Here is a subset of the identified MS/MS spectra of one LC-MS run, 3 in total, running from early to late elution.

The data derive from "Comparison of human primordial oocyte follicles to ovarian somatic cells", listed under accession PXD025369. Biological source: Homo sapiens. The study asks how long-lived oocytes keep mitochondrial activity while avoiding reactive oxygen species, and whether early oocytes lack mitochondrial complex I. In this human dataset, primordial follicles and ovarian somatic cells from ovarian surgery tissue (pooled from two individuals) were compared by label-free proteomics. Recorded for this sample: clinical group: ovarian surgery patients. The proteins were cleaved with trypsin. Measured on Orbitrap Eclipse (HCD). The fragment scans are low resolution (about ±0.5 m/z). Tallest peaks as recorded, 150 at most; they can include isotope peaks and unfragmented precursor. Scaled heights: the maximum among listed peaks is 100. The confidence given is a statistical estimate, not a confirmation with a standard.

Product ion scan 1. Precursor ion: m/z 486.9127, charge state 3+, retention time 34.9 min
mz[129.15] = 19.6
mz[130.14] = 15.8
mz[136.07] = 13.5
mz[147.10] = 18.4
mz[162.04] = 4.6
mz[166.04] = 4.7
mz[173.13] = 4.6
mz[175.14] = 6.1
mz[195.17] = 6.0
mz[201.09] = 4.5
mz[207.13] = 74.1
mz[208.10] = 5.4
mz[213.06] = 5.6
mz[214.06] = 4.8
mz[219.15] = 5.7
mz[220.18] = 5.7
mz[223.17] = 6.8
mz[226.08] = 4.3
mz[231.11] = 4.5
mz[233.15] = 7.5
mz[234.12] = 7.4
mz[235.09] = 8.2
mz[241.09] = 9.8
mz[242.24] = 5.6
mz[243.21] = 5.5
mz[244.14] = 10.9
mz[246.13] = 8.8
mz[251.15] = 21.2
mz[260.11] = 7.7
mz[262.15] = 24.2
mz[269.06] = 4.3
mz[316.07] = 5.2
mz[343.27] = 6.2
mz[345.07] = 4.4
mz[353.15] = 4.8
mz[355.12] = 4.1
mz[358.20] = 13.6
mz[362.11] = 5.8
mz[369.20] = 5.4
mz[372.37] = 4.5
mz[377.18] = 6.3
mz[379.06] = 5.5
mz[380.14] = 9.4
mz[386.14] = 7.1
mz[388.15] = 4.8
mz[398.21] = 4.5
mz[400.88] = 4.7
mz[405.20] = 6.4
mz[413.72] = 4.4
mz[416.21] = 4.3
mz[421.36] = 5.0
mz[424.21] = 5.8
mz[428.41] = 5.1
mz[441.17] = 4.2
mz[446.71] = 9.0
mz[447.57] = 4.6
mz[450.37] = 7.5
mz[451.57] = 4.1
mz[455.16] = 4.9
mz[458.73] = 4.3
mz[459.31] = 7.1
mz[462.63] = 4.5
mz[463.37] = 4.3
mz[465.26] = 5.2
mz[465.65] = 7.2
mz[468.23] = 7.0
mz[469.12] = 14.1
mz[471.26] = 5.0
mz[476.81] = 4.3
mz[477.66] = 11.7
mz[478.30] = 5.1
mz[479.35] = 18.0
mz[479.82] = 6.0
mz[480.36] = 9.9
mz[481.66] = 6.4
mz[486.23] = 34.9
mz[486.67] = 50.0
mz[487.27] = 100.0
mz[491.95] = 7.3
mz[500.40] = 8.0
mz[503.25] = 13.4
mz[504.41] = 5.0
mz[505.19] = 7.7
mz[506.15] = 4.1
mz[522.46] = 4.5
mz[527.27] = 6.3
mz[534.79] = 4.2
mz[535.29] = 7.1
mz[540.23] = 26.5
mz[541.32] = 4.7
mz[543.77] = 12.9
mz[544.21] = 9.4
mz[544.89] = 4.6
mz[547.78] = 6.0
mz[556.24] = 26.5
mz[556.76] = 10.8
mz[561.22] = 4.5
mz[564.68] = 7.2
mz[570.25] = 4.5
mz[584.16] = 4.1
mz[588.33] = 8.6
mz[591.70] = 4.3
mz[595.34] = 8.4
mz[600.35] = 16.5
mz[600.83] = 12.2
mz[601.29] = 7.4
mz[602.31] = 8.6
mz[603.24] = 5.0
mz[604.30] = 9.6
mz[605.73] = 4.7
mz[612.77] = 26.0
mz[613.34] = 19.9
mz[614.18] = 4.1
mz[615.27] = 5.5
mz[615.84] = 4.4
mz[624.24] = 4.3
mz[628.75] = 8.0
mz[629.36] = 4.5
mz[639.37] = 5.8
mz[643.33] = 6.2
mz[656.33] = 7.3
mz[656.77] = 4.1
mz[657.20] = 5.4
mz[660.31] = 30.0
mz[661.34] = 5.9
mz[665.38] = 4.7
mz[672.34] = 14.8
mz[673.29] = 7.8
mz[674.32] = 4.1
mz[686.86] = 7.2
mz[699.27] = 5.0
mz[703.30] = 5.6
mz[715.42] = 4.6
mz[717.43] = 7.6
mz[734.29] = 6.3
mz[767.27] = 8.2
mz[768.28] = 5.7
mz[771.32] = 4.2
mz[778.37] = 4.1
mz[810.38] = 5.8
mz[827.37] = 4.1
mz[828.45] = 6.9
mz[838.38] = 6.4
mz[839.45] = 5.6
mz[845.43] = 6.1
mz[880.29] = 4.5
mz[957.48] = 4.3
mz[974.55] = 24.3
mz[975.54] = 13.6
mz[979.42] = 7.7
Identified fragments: 129.15 is y1-H2O, 147.10 is y1, 207.13 is a2, 235.09 is b2, 246.13 is y2, 459.31 is y4, 556.24 is y9 2+, 588.33 is y5, 612.77 is y10 2+, 717.43 is y6, 845.43 is y7, 974.55 is y8, 975.54 is y8 isotope
Proposed sequence: SFLHEQEENVVK - 0.98
PTMs: none
Precursor error: +0.8 ppm
Taxon: Homo sapiens

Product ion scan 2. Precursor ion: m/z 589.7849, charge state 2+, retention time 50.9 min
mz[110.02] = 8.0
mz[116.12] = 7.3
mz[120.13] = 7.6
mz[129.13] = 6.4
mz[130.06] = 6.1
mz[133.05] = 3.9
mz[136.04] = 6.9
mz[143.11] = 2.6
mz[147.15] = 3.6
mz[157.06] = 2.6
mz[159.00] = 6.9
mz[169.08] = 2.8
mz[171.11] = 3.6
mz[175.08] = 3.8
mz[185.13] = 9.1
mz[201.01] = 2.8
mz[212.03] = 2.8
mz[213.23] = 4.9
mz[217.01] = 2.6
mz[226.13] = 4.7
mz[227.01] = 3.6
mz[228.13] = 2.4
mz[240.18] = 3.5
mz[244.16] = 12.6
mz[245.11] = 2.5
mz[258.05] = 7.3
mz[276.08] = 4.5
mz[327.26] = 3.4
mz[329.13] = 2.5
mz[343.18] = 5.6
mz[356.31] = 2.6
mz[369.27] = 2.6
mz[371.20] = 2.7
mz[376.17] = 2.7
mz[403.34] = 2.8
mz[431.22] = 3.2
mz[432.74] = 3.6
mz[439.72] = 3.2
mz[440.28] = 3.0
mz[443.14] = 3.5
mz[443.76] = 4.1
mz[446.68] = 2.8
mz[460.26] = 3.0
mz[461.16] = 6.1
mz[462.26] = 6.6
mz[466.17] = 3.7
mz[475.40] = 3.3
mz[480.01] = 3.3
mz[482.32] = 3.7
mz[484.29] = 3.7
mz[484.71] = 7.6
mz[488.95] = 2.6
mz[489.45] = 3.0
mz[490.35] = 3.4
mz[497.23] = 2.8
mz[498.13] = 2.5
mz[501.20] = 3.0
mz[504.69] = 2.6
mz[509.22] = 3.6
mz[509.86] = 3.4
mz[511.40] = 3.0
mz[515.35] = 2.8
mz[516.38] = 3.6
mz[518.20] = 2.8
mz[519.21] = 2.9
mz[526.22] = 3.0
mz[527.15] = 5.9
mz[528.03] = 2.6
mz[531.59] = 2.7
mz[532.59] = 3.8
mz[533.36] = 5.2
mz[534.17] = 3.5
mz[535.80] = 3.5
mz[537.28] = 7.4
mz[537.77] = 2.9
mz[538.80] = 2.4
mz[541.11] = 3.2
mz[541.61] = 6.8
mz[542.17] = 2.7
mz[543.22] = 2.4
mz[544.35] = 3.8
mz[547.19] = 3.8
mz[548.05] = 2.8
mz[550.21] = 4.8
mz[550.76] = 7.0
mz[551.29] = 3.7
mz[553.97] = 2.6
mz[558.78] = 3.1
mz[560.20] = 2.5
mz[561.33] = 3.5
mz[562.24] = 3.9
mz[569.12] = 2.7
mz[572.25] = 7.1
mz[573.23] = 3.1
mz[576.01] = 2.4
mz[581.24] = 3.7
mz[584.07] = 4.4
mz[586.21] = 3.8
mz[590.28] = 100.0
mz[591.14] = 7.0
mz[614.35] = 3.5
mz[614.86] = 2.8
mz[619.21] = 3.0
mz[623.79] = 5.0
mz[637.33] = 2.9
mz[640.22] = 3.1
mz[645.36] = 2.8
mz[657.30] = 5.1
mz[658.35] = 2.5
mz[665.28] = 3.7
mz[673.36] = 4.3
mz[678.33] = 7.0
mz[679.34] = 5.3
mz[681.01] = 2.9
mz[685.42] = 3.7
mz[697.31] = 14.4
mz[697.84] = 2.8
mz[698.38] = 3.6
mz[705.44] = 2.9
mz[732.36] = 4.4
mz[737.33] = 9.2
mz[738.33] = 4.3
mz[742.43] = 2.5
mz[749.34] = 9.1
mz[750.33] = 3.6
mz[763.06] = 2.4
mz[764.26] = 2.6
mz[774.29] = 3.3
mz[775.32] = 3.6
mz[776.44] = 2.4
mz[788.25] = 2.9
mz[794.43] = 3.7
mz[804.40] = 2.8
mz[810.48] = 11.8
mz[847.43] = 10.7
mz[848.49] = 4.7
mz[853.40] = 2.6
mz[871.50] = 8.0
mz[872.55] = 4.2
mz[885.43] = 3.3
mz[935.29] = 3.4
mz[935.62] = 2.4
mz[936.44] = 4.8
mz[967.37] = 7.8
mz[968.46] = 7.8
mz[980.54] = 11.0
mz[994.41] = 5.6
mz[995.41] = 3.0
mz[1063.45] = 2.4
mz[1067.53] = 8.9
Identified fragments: 157.06 is y1-H2O, 159.00 is immonium W, 175.08 is y1, 226.13 is b2-H2O, 244.16 is b2, 501.20 is b4, 572.25 is b5, 573.23 is b5 isotope, 678.33 is y6, 749.34 is y7, 750.33 is y7 isotope, 935.62 is y8, 1063.45 is y9
Proposed sequence: DQWAAAM(+15.99)TLR - 0.90
PTMs: oxidation on M7
Precursor error: +0.2 ppm
Taxon: Homo sapiens

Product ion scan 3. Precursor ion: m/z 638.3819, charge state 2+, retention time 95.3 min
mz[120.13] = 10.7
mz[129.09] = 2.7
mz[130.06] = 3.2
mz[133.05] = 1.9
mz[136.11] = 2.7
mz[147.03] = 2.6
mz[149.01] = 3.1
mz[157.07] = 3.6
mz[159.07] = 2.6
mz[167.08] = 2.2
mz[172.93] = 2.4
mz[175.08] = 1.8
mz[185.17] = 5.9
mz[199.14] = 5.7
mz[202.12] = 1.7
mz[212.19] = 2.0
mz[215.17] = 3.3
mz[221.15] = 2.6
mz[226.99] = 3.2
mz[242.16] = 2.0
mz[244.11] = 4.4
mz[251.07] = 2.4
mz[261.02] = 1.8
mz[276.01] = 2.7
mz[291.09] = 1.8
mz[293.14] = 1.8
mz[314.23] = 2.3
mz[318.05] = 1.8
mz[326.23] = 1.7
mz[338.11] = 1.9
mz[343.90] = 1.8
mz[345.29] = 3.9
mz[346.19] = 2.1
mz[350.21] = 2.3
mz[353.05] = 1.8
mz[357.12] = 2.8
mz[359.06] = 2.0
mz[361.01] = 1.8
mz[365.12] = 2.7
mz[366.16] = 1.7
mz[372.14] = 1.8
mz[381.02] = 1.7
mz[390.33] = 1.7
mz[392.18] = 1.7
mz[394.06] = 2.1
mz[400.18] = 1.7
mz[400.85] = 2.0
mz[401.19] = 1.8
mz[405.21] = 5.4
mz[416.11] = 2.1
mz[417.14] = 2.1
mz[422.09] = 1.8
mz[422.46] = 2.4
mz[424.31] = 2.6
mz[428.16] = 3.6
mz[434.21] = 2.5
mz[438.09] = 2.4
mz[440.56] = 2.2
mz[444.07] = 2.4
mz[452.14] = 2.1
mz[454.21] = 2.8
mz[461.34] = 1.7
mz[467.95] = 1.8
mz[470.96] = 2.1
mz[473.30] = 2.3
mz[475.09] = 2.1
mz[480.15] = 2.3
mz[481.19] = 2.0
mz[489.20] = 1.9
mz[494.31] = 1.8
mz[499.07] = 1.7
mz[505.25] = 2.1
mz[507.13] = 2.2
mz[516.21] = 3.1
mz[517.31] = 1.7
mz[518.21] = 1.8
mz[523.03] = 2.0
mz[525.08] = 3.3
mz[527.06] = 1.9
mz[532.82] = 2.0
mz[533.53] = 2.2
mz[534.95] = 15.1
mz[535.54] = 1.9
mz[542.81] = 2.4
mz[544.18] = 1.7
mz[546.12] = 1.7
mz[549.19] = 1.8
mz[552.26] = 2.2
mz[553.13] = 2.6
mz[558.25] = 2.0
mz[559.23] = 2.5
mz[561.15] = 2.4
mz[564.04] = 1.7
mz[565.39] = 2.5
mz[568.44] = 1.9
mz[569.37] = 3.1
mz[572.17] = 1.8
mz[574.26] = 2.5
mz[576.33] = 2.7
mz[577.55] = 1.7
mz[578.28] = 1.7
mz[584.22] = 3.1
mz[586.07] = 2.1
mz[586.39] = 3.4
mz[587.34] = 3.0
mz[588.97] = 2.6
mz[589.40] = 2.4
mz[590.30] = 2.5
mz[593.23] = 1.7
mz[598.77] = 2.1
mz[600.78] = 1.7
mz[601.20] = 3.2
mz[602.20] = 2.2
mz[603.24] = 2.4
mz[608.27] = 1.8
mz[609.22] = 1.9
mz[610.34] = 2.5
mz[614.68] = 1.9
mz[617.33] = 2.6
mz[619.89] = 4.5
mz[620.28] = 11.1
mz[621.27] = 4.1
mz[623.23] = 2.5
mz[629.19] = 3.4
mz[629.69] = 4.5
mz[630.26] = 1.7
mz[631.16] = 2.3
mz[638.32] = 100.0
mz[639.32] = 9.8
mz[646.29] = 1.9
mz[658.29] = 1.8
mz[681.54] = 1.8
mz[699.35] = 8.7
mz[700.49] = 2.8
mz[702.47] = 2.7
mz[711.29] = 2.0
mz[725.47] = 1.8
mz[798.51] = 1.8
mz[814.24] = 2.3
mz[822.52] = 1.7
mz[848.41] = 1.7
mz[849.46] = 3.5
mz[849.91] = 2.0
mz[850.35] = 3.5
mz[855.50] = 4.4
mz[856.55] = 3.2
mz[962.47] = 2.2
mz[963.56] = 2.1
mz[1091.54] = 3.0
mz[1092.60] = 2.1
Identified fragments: 120.13 is immonium F, 147.03 is y1, 157.07 is a2, 167.08 is b2-H2O, 185.17 is b2, 314.23 is b3, 574.26 is b5, 589.40 is y5, 702.47 is y6, 849.46 is y7, 962.47 is y8, 1091.54 is y9, 1092.60 is y9 isotope
Proposed sequence: ALELFLESLLK - 0.85
PTMs: none
Precursor error: +0.5 ppm
Taxon: Homo sapiens